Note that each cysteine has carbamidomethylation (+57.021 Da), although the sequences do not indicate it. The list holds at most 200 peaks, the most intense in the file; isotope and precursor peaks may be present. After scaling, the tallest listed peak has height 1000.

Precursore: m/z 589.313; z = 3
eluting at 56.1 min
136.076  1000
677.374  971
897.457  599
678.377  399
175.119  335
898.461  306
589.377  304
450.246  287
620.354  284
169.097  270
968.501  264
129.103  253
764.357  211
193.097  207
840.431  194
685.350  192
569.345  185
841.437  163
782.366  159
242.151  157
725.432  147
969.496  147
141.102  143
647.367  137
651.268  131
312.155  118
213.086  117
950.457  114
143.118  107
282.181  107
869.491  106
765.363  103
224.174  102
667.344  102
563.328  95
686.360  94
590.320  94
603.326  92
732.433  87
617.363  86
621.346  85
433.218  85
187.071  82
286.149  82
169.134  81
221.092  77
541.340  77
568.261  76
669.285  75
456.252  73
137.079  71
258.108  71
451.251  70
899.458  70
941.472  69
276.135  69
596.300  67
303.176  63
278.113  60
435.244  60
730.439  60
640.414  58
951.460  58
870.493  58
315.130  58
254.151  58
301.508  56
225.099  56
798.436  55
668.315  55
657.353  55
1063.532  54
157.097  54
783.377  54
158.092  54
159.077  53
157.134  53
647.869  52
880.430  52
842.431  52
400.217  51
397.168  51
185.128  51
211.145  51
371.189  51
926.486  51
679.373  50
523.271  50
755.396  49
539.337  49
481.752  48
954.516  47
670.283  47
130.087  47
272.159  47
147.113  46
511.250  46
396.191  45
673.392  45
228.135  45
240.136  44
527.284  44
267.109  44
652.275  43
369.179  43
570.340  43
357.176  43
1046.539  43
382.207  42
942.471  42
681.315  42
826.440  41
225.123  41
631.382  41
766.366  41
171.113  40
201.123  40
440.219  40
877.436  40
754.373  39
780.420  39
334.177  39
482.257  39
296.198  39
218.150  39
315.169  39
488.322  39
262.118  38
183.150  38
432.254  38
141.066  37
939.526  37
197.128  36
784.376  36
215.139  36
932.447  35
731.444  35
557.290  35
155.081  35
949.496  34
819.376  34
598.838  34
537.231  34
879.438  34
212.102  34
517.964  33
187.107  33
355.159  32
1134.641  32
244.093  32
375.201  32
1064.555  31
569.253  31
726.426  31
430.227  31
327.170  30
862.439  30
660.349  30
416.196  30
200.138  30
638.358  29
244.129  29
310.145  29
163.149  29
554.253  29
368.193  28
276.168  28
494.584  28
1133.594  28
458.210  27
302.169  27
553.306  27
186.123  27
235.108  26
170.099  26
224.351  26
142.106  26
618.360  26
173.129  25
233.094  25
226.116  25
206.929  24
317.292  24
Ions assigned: y1 at 175.119, y2 at 303.176, y3 at 450.246, y4 at 563.328, y5 at 620.354, y6 at 677.374, y7 at 840.431, y8 at 897.457, y9 at 968.501, b2 at 242.151, b3 at 371.189, b5 at 527.284, b7 at 685.350, b8 at 798.436, b10 at 926.486, y1-NH3 at 158.092, y2-NH3 at 286.149, y3-NH3 at 433.218, y5-NH3 at 603.326, y5-NH3^2 at 302.169, y6-NH3 at 660.349, y8-NH3 at 880.430, y10-NH3 at 1064.555, y15-NH3^2 at 754.373, b2-NH3 at 225.123, b6-H2O at 596.300, b7-H2O at 667.344, b7-NH3 at 668.315, b8-H2O at 780.420, a7 at 657.353, int(GV-CO) at 129.103, int(SA-H2O) at 141.066, int(GI-CO) at 143.118, int(GV) at 157.097, int(AL-CO) at 157.134, int(SA) at 159.077, int(VS-H2O) at 169.097, int(GI) at 171.113, int(AL) at 185.128, int(EG) at 187.071, int(VS) at 187.107, int(GY-CO) at 193.097, int(GY) at 221.092, int(GGI) at 228.135, int(GVS) at 244.129, int(SAL-H2O) at 254.151, int(QE) at 258.108, int(SAL) at 272.159, int(FQ) at 276.135, int(GYG) at 278.113, int(QEG) at 315.130, int(GVSA) at 315.169, int(GGIF) at 375.201, imm. Y at 136.076, imm. Y 13C at 137.079, int(VS-H2O) 13C at 170.099, y3 13C at 451.251, y6 13C at 678.377, b7 13C at 686.360, y7 13C at 841.437, y8 13C at 898.461, y8 13C2 at 899.458, y9 13C at 969.496
Call: IQEGVSALAGYGGIFQR
How sure: 0.99
PTMs: none | Formula: C79H124N22O24 | Calculated mass: 1764.9159 Da | Matched intensity: 56% | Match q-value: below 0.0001 | Neutral mass: 1764.917 Da

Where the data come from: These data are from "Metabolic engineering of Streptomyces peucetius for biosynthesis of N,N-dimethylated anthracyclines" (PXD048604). The sample was prepared from Streptomyces peucetius subsp. caesius. The protein sample was treated with trypsin for digestion. Instrument = Q Exactive HF; fragmentation = HCD.